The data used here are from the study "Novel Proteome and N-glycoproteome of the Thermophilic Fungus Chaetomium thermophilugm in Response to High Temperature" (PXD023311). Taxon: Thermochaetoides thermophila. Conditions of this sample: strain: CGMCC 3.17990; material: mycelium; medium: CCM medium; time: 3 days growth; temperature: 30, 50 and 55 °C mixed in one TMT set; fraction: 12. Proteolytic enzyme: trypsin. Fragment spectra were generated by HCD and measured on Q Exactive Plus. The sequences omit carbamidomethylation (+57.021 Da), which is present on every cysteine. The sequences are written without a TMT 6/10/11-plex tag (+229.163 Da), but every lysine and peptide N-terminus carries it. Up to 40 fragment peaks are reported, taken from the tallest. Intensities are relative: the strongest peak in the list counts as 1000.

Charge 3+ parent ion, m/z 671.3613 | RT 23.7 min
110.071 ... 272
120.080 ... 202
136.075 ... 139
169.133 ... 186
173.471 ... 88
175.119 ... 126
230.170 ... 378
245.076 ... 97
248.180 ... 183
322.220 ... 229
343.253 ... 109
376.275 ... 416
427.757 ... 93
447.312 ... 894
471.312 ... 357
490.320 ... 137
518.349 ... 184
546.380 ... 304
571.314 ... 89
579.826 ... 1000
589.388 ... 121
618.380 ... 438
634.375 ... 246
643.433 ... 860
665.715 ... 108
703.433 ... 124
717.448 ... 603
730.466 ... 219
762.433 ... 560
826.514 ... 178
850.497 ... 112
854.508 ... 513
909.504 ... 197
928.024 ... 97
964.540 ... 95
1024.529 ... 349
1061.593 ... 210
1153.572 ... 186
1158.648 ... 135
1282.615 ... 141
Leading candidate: IQYQFDEESPVAK, very strong
Modifications: only the fixed ones; Molecular formula: C86[13C]8H144N18[15N]2O28; Share of listed intensity explained: 54%; Cleavages seen: 12 of 12; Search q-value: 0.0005; Taxon: Chaetomium thermophilum; Precursor neutral mass: 2011.062 Da
Peak assignments:
- y1, 376.275
- y2, 447.312
- y3, 546.380
- y4, 643.433
- y4^2+, 322.220
- y5, 730.466
- b1, 343.253
- b2, 471.312
- b3, 634.375
- b4, 762.433
- b5, 909.504
- b6, 1024.529
- b7, 1153.572
- b8, 1282.615
- int(DE), 245.076
- imm. F, 120.080
- imm. Y, 136.075
- tag ion, 230.170
Probably co-isolated: FIQVHPPNFNAAAK [z=3] - b2 490.320, y3 518.349, y4 589.388, b3 618.380, y5 703.433, b4 717.448, y6 850.497, b5 854.508, y7 964.540, y8 1061.593, y9 1158.648